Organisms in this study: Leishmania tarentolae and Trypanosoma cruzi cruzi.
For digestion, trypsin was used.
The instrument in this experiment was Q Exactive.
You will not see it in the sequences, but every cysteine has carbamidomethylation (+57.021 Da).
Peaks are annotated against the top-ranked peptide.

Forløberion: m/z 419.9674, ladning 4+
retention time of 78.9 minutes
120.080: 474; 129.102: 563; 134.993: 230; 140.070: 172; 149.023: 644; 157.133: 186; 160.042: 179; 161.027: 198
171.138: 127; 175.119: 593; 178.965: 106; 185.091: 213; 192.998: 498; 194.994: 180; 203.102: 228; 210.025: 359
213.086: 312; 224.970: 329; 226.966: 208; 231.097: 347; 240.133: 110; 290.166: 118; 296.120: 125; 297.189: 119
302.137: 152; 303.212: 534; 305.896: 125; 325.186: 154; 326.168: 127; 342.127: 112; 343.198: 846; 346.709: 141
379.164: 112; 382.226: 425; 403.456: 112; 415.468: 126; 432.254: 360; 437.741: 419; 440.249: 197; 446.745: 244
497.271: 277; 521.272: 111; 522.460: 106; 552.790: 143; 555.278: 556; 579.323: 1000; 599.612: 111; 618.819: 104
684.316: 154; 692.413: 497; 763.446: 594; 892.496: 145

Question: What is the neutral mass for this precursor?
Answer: Using (m/z − 1.00728) × 4, the mass is 1675.840 Da.

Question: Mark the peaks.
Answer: 175.119 [y1 +R] | 303.212 [y2 +K] | 432.254 [y3 +E] | 579.323 [y4 +F] | 290.166 [y4++] | 692.413 [y5 +L] | 346.709 [y5++] | 763.446 [y6 +A] | 382.226 [y6++] | 892.496 [y7 +E] | 446.745 [y7++] | 497.271 [y8++ +T] | 343.198 [b3 +KVD] | 440.249 [b4 +P] | 555.278 [b5 +D] | 684.316 [b6 +E] | 437.741 [y7-H2O++] | 552.790 [y9-H2O++] | 325.186 [b3-H2O] | 326.168 [b3-NH3] | 415.468 [precursor-H2O++++] | 185.091 [int DP-CO] | 203.102 [int ET-CO] | 213.086 [int DP] | 231.097 [int ET] | 302.137 [int TEA] | 342.127 [int PDE] | 120.080 [imm(F)]

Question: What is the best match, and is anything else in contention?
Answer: KVDPDETEALFEKR (99%)

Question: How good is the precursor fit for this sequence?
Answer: theoretical_mz=419.9677; error=-0.7 ppm.

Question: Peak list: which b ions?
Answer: b3, b4, b5 and b6.

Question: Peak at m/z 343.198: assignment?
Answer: Peak at m/z 343.198, assigned b3: the first 3 residues (KVD), charge 1+.